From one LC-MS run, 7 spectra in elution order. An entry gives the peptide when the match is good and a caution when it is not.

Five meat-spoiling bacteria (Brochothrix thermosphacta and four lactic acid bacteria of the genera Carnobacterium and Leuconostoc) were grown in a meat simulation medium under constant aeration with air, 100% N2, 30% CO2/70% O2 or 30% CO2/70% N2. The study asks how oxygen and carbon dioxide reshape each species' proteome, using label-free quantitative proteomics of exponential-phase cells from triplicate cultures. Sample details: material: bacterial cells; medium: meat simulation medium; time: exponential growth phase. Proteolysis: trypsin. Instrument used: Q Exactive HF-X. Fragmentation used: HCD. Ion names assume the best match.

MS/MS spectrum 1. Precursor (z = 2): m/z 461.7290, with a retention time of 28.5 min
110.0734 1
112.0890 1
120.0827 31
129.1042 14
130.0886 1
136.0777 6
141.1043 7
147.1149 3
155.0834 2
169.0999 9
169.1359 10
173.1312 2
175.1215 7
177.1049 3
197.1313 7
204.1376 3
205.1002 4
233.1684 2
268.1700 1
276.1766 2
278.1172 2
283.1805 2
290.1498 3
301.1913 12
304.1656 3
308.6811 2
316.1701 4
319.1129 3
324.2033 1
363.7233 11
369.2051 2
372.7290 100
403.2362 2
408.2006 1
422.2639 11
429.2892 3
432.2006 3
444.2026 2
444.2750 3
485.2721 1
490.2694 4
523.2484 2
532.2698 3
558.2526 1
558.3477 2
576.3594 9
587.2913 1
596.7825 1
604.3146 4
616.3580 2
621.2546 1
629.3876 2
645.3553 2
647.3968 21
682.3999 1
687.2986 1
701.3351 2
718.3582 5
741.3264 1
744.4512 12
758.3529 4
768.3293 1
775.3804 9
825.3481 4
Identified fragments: 175.1215 is y1 +R, 290.1498 is y2 +D, 403.2362 is y3 +I, 490.2694 is y4 +S, 604.3146 is y5 +N, 718.3582 is y6 +N, 775.3804 is y7 +G, 205.1002 is b2 +FG, 587.2913 is y5-NH3, 701.3351 is y6-NH3, 758.3529 is y7-NH3, 177.1049 is a2, 112.0890 is imm(R-NH3), 120.0827 is imm(F)
Putative IDs:
- FGNNSIDR (very strong)
Probably co-isolated: GGYLYHGR (2+, m/z 461.74): 278.1172 is b3, 369.2051 is y3, 532.2698 is y4, 645.3553 is y5

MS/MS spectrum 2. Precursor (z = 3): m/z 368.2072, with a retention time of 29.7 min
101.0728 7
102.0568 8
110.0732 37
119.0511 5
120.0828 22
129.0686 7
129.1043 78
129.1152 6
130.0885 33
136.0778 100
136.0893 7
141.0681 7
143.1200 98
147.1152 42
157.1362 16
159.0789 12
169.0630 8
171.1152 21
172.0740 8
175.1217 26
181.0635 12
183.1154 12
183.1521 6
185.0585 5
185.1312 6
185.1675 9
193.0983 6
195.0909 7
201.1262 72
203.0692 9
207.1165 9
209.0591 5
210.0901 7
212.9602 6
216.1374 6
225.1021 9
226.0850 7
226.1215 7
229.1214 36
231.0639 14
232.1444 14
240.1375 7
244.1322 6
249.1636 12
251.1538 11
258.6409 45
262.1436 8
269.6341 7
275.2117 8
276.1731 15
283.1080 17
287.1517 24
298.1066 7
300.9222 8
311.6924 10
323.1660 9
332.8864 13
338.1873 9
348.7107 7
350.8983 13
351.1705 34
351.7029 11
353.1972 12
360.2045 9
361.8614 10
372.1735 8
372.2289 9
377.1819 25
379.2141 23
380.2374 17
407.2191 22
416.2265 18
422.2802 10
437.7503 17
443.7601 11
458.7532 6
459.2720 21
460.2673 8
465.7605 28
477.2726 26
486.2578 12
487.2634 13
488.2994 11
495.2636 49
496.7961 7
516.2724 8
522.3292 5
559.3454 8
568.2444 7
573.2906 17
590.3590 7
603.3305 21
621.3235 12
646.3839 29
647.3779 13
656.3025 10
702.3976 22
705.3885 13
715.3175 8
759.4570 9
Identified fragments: 175.1217 is y1 +R, 603.3305 is y5, 201.1262 is b2 +TV, 183.1154 is b2-H2O, 129.1152 is imm(R)
Putative IDs:
- TVDIAMTVPR (moderate)

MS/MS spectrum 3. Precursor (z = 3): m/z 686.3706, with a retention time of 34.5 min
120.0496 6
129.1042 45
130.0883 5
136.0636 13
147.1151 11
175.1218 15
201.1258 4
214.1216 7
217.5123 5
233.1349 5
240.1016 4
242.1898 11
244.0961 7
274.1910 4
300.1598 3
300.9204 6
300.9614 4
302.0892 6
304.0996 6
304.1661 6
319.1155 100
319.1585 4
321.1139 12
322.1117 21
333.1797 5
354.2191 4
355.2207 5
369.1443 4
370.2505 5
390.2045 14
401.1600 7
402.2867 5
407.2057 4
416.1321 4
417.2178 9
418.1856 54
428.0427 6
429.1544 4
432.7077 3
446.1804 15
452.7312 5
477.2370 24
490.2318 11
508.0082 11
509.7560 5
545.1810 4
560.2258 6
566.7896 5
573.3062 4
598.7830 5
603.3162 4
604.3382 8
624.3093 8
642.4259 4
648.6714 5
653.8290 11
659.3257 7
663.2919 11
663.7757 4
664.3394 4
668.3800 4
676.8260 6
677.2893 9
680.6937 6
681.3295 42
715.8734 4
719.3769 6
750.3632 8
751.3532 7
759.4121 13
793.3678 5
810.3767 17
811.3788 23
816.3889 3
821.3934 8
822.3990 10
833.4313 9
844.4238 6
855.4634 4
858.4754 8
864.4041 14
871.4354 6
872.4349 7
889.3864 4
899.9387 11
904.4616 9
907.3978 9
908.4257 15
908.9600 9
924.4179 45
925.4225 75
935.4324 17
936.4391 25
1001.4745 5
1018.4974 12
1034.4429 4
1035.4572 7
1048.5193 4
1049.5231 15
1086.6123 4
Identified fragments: 175.1218 is y1 +R, 274.1910 is y2 +V, 402.2867 is y3 +K, 604.3382 is y5 +SD, 719.3769 is y6 +D, 833.4313 is y7 +N, 417.2178 is y7(2+), 904.4616 is y8 +A, 452.7312 is y8(2+), 1018.4974 is y9 +N, 509.7560 is y9(2+), 659.3257 is y12(2+) +DAL, 715.8734 is y13(2+) +I, 844.4238 is y15(2+) +EQ, 648.6714 is y17(3+) +KQ, 242.1898 is b2 +LK, 370.2505 is b3 +Q, 855.4634 is b7, 816.3889 is y7-NH3, 1001.4745 is y9-NH3, 899.9387 is y16-NH3(2+), 680.6937 is precursor-NH3(3+)
Putative IDs:
- LKQEQIDALNANDSDKVR (strong)

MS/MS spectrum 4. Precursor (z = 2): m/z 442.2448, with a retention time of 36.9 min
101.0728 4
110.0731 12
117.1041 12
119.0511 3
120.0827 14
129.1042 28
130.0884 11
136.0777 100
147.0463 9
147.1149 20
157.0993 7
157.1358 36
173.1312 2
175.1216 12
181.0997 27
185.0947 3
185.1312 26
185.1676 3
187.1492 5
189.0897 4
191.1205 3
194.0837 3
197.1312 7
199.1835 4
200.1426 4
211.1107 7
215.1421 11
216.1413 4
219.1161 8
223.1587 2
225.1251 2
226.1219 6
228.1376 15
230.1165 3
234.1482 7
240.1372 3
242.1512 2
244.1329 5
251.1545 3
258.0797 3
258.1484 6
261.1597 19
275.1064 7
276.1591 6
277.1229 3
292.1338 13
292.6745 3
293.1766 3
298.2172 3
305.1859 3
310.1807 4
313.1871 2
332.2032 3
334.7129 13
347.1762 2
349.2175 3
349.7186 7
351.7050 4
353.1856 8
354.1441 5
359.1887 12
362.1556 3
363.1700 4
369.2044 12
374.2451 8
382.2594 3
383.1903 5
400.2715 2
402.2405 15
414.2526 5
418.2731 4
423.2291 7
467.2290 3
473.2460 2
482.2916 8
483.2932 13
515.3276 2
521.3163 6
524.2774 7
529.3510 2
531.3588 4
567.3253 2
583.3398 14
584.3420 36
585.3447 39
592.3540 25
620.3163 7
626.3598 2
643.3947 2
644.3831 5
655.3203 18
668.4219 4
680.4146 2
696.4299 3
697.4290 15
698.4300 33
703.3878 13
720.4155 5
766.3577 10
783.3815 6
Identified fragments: 147.1149 is y1 +K, 261.1597 is y2 +N, 374.2451 is y3 +L, 521.3163 is y4 +F, 592.3540 is y5 +A, 720.4155 is y6 +Q, 292.1338 is b2 +YQ, 363.1700 is b3 +A, 129.1042 is y1-H2O, 130.0884 is y1-NH3, 244.1329 is y2-NH3, 703.3878 is y6-NH3, 275.1064 is b2-NH3, 332.2032 is internal-AFL, 347.1762 is internal-QAF, 101.0728 is imm(Q), 120.0827 is imm(F), 136.0777 is imm(Y)
Putative IDs:
- YQAFLNK (very strong)

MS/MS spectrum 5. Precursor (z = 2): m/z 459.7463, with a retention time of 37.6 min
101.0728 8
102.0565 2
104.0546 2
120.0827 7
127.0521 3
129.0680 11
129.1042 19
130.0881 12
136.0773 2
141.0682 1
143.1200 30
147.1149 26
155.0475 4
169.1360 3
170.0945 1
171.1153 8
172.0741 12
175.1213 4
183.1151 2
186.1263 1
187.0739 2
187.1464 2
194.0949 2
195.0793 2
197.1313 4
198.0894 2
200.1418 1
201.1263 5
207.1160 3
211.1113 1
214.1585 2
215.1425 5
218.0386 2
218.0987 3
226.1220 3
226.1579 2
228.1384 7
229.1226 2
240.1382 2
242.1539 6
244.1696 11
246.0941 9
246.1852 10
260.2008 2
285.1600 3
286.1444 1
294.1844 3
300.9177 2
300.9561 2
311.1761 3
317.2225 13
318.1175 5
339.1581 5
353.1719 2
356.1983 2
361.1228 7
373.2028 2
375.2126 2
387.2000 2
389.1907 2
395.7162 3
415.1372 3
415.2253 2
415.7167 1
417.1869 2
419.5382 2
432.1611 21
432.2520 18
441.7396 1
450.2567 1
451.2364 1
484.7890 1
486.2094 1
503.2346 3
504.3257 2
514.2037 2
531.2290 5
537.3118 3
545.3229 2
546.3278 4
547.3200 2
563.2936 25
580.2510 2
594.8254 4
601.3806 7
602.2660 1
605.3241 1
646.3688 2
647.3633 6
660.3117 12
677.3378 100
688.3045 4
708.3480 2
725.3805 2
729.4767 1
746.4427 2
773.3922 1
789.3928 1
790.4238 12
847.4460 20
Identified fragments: 147.1149 is y1 +K, 246.1852 is y2 +V, 317.2225 is y3 +A, 432.2520 is y4 +D, 563.2936 is y5 +M, 677.3378 is y6 +N, 790.4238 is y7 +I, 395.7162 is y7(2+), 847.4460 is y8 +G, 129.0680 is b2 +AG, 242.1539 is b3 +I, 356.1983 is b4 +N, 602.2660 is b6 +MD, 129.1042 is y1-H2O, 130.0881 is y1-NH3, 415.2253 is y4-NH3, 660.3117 is y6-NH3, 773.3922 is y7-NH3, 387.2000 is y7-NH3(2+), 415.7167 is y8-NH3(2+), 101.0728 is a2, 214.1585 is a3, 451.2364 is precursor-NH3(2+), 143.1200 is internal-GI-CO, 171.1153 is internal-GI, 187.0739 is internal-DA, 200.1418 is internal-IN-CO, 218.0987 is internal-NM-CO, 228.1384 is internal-IN, 246.0941 is internal-NM, 285.1600 is internal-GIN, 286.1444 is internal-DAV, 318.1175 is internal-MDA, 361.1228 is internal-NMD, 417.1869 is internal-MDAV, 432.1611 is internal-NMDA, 104.0546 is imm(M)
Putative IDs:
- AGINMDAVK (very strong)

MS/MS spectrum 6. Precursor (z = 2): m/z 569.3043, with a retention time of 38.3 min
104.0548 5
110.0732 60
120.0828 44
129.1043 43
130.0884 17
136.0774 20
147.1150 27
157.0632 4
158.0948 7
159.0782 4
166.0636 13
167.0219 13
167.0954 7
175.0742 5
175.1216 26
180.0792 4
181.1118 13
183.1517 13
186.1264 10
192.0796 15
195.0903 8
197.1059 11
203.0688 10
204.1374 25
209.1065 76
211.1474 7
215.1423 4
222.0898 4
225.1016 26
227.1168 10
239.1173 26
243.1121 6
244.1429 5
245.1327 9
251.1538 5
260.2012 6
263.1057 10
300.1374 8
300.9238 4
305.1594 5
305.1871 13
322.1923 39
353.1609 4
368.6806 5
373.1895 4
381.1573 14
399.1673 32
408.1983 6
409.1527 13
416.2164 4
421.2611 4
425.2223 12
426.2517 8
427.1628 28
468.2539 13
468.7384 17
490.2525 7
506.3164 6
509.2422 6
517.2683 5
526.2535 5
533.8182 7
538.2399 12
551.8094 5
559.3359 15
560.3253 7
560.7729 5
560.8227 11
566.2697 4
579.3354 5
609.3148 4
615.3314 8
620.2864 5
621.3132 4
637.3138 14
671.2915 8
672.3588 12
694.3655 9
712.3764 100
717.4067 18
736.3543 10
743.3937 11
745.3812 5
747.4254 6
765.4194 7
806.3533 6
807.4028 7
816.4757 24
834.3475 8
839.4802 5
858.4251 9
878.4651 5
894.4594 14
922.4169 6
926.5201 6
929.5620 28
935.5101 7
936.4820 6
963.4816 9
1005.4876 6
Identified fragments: 175.1216 is y1 +R, 322.1923 is y2 +F, 506.3164 is y4 +LA, 765.4194 is y6 +QM, 894.4594 is y7 +E, 244.1429 is b2 +SR, 373.1895 is b3 +E, 745.3812 is b6 +QML, 963.4816 is b8 +AF, 158.0948 is y1-NH3, 517.2683 is y8-NH3(2+), 227.1168 is b2-NH3, 104.0548 is imm(M), 120.0828 is imm(F)
Putative IDs:
- SREQMLAFR (strong)
Probably co-isolated: AHLVGTPAMIK (2+, m/z 569.33): 147.1150 is y1, 209.1065 is b2, 260.2012 is y2, 421.2611 is b4, 559.3359 is y5, 579.3354 is b6, 717.4067 is y7, 747.4254 is b8, 816.4757 is y8, 878.4651 is b9, 929.5620 is y9

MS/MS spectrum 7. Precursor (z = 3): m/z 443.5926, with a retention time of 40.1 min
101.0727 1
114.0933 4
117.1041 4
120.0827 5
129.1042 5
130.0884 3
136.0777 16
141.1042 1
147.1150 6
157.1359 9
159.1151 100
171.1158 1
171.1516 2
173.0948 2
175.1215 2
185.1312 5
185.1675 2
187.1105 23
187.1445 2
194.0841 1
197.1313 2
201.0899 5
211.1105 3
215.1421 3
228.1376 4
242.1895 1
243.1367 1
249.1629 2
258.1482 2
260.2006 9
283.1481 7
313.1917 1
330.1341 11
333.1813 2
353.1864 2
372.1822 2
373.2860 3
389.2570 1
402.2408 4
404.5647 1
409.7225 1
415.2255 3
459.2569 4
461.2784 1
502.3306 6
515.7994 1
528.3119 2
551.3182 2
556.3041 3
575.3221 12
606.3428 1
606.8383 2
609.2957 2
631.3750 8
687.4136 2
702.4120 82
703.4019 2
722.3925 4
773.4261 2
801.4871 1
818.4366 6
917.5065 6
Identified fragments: 147.1150 is y1 +K, 333.1813 is y3 +GE, 461.2784 is y4 +K, 703.4019 is y6 +EL, 818.4366 is y7 +D, 409.7225 is y7(2+), 917.5065 is y8 +V, 459.2569 is y8(2+), 515.7994 is y9(2+) +I, 551.3182 is y10(2+) +A, 228.1376 is b2 +VQ, 129.1042 is y1-H2O, 130.0884 is y1-NH3, 258.1482 is y2-H2O, 606.3428 is y11-H2O(2+), 606.8383 is y11-NH3(2+), 211.1105 is b2-NH3, 101.0727 is imm(Q)
Putative IDs:
- VQAIVDELKGEK (strong)